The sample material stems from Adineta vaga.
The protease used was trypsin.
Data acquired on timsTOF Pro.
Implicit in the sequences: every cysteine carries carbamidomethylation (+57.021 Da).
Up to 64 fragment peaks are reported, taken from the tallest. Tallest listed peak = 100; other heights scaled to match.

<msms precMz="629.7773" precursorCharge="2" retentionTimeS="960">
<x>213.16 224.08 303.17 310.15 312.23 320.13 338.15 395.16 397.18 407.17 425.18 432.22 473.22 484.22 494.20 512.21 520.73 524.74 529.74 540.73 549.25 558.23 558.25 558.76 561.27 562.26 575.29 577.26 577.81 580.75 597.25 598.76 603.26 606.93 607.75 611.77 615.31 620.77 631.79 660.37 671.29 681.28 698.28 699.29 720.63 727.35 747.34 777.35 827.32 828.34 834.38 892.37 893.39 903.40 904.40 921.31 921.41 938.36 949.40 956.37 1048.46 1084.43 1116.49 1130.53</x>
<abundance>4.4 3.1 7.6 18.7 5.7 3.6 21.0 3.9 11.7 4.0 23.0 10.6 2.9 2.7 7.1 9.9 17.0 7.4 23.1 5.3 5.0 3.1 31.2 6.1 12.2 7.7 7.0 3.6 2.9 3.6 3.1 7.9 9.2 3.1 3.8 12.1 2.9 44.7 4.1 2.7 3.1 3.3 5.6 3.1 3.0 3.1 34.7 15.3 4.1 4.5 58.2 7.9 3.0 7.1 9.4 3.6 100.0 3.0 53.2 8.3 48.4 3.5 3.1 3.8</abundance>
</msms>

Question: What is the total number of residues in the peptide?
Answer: A total of 10 residues.

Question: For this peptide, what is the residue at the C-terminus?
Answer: Arginine (R)

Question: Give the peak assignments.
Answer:
y_2	303.17
y_3	432.22
y_4	561.27
y_5	747.34
y_6	834.38
y_7	921.41
y_8++	529.74
y_9++	558.25
b_3	338.15
b_4	425.18
b_5	512.21
b_6	698.28
b_7	827.32
b_8	956.37
b_9	1084.43
y_7-H2O	903.40
y_8-H2O++	520.73
y_9-H2O++	549.25
b_3-H2O	320.13
b_4-H2O	407.17
b_5-H2O	494.20
b_8-H2O	938.36
a_3	310.15
a_4	397.18
a_5	484.22
p-H2O++	620.77

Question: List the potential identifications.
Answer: [+42.0106]-TGHSSWEEQR, 99%

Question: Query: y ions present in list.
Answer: y2, y3, y4, y5, y6, y7, y8 and y9.

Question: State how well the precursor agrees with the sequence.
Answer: Calculated m/z: 629.7760; error: +2.1 ppm.

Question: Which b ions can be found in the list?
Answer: b3, b4, b5, b6, b7, b8 and b9.

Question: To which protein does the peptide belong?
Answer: NADH dehydrogenase [ubiquinone] 1 beta subcomplex subunit 6 (EDS130_LOCUS28896, A0A814CHP5, Adineta ricciae), residues 2 to 11 (shared; other genes: 1).